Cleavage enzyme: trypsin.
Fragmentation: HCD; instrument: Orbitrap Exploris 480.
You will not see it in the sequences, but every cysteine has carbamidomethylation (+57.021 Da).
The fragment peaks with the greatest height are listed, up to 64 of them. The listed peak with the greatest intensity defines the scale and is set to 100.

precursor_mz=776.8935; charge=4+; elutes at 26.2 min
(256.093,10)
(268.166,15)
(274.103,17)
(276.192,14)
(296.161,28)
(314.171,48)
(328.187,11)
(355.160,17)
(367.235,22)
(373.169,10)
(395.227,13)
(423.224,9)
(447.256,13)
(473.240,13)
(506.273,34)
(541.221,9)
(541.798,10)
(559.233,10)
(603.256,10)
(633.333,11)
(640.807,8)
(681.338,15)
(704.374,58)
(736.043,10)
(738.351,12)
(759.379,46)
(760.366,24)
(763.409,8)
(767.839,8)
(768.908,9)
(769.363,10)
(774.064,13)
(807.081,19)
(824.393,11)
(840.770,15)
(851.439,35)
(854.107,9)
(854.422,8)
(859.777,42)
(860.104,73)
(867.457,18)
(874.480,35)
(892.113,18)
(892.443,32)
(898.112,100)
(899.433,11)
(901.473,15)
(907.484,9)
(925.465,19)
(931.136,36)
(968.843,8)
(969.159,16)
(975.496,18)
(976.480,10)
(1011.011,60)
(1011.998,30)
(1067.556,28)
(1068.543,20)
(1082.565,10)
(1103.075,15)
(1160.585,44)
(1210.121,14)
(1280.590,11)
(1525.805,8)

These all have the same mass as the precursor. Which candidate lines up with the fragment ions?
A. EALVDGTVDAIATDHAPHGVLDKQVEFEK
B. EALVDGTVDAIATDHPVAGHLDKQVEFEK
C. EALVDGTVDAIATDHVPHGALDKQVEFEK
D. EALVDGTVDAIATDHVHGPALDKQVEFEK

A
Ion types: b and y; matched: 19 for A, 17 for B, 17 for C and 17 for D.

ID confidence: 99%
Peaks accounted for: internal-DGT-18 = 256.093; internal-DGT = 274.103; b3-18 = 296.161; b3 = 314.171; internal-LVD = 328.187; b4-18 = 395.227; y3 = 423.224; y5-18 = 633.333; y13^2 = 763.409; y21^3 = 774.064; y22^3 = 807.081; y23^3 = 840.770; y24^3 = 859.777; y24^3 isotope = 860.104; y15^2 = 867.457; y25^3 = 898.112; y7 = 907.484; y26^3 = 931.136; y27^3 = 968.843; y17^2 = 975.496; b20-18^2 = 976.480; y18^2 = 1011.011; y19^2 = 1067.556; y20^2 = 1103.075; y21^2 = 1160.585; y22^2 = 1210.121; y13 = 1525.805